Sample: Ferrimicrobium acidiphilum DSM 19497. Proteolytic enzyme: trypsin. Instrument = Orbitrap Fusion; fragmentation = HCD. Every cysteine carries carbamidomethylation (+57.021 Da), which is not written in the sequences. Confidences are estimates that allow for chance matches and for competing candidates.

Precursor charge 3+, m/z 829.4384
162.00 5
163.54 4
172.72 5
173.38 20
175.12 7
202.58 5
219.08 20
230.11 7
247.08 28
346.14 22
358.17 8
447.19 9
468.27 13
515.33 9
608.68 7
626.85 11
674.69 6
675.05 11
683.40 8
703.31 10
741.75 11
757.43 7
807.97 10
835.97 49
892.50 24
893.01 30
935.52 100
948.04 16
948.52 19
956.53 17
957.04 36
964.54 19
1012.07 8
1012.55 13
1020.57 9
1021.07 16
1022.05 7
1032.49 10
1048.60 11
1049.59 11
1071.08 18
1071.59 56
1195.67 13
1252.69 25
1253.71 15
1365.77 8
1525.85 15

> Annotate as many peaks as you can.
175.12 is y1 +R, 515.33 is y4 +NII, 935.52 is y7 +PHW, 468.27 is y7++, 1048.60 is y8 +I, 1195.67 is y9 +F, 1252.69 is y10 +G, 626.85 is y10++, 1365.77 is y11 +L, 683.40 is y11++, 835.97 is y14++ +GTF, 892.50 is y15++ +L, 956.53 is y16++ +Q, 1020.57 is y17++ +Q, 1071.08 is y18++ +T, 247.08 is b2 +DM, 346.14 is b3 +V, 447.19 is b4 +T, 703.31 is b6 +QQ, 948.04 is y16-NH3++, 1012.07 is y17-NH3++, 219.08 is a2, 230.11 is int(TQ), 893.01 is y15++ isotope, 957.04 is y16++ isotope, 1021.07 is y17++ isotope

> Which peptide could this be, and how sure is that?
DMVTQQLGTFLGFIPHWNIIR (near certain)

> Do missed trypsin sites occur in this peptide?
No missed cleavages.